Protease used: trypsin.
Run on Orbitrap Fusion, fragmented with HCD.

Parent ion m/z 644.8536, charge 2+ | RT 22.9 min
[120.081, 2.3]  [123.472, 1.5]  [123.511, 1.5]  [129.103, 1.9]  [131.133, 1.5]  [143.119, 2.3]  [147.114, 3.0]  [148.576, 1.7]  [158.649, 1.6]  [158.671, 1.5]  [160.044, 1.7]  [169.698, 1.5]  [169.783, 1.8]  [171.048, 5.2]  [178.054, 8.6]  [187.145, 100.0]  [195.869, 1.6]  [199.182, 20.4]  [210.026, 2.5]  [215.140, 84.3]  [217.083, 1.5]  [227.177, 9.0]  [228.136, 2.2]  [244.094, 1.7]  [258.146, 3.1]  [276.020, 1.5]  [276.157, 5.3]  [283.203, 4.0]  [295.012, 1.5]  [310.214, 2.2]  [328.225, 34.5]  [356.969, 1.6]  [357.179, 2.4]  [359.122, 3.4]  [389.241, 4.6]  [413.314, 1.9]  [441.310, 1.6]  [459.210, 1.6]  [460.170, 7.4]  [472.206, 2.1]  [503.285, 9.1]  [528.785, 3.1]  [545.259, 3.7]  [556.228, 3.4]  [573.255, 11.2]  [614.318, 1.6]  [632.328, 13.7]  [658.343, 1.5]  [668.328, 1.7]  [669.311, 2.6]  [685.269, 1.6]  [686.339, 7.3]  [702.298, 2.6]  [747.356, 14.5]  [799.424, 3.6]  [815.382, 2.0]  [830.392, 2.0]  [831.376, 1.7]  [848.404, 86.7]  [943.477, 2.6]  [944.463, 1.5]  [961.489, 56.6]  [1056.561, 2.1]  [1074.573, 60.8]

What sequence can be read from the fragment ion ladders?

Precursor (2+) at m/z 644.8536: neutral mass 1287.693 Da.

y ladder, read from the C-terminal end, beginning with water plus a proton (19.018):
y1 147.114: +128.096 = K
y2 276.157: +129.043 = E
y3 389.241: +113.084 = L/I
y4 503.285: +114.044 = N
y5 632.328: +129.043 = E
y6 747.356: +115.028 = D
y7 848.404: +101.048 = T
y8 961.489: +113.085 = L/I
y9 1074.573: +113.084 = L/I
The gap from the last y ion to the whole peptide (MH+) is 214.13, which corresponds to a gap (could be L/I + T, in either order)

In the b series, reading runs from the N-terminus and begins at a proton (1.007):
b2 215.140: +214.133 = a gap (could be L/I + T, in either order)
b3 328.225: +113.085 = L/I
b4 441.310: +113.085 = L/I

Partial sequence: [214.133]LLTDENLEK. L stands for leucine or isoleucine, which have the same mass.

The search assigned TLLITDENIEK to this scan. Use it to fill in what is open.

TL accounts for the 214.133 gap (calc. 214.132).
The whole peptide comes to 1287.692 Da, against 1287.693 measured.

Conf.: very strong, 99%
Fragment assignments:
| m/z | ion |
|---|---|
| 129.103 | y1-18 |
| 147.114 | y1 |
| 187.145 | a2 |
| 199.182 | internal LL-28 |
| 215.140 | b2 |
| 217.083 | internal TD |
| 227.177 | internal LL |
| 228.136 | internal NI |
| 244.094 | internal EN |
| 258.146 | y2-18 |
| 276.157 | y2 |
| 310.214 | b3-18 |
| 328.225 | b3 |
| 357.179 | internal ENI |
| 359.122 | internal DEN |
| 389.241 | y3 |
| 413.314 | a4 |
| 441.310 | b4 |
| 459.210 | internal ITDE |
| 460.170 | internal TDEN |
| 472.206 | internal DENI |
| 503.285 | y4 |
| 528.785 | y9-18^2 |
| 614.318 | y5-18 |
| 632.328 | y5 |
| 747.356 | y6 |
| 830.392 | y7-18 |
| 831.376 | y7-17 |
| 848.404 | y7 |
| 943.477 | y8-18 |
| 944.463 | y8-17 |
| 961.489 | y8 |
| 1056.561 | y9-18 |
| 1074.573 | y9 |